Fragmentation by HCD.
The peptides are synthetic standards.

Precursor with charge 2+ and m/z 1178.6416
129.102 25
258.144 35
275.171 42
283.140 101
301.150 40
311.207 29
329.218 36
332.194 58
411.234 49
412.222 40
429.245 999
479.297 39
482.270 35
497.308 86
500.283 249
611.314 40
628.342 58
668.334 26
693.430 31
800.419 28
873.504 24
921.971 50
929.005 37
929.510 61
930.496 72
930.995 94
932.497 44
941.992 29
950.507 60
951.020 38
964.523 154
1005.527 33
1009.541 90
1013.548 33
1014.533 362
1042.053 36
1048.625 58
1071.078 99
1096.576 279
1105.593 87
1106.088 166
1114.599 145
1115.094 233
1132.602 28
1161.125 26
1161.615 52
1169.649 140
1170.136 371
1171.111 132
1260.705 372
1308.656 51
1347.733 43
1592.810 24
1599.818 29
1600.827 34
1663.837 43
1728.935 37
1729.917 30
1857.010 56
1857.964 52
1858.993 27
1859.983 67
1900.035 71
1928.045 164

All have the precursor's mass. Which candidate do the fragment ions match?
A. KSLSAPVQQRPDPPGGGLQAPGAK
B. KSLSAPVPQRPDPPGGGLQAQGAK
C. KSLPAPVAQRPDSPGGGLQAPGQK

C
Matching the b and y ions to the spectrum gives 6 for A, 7 for B and 27 for C.

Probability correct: 0.99
Fragment ions: 275.17 [y2]; 332.19 [y3]; 429.25 [y4]; 500.28 [y5]; 628.34 [y6]; 1009.54 [y11]; 1096.58 [y12]; 1308.66 [y14]; 1592.81 [y16]; 1663.84 [y17]; 1859.98 [y19]; 930.50 [y19^2+]; 1014.53 [y21^2+]; 1071.08 [y22^2+]; 1114.60 [y23^2+]; 329.22 [b3]; 497.31 [b5]; 693.43 [b7]; 1048.63 [b10]; 1260.71 [b12]; 1347.73 [b13]; 1728.94 [b18]; 1857.01 [b19]; 929.01 [b19^2+]; 1928.05 [b20]; 964.52 [b20^2+]; 1105.59 [b23^2+]; 129.10 [y1-H2O]; 258.14 [y2-NH3]; 411.23 [y4-H2O]; 412.22 [y4-NH3]; 611.31 [y6-NH3]; 921.97 [y19-NH3^2+]; 1005.53 [y21-H2O^2+]; 1106.09 [y23-NH3^2+]; 311.21 [b3-H2O]; 479.30 [b5-H2O]; 1900.04 [a20]; 1169.65 [precursor-H2O^2+]; 1170.14 [precursor-NH3^2+]; 283.14 [int. PGQ]; 929.51 [b19^2+ iso1]; 931.00 [y19^2+ iso1]; 1115.09 [y23^2+ iso1]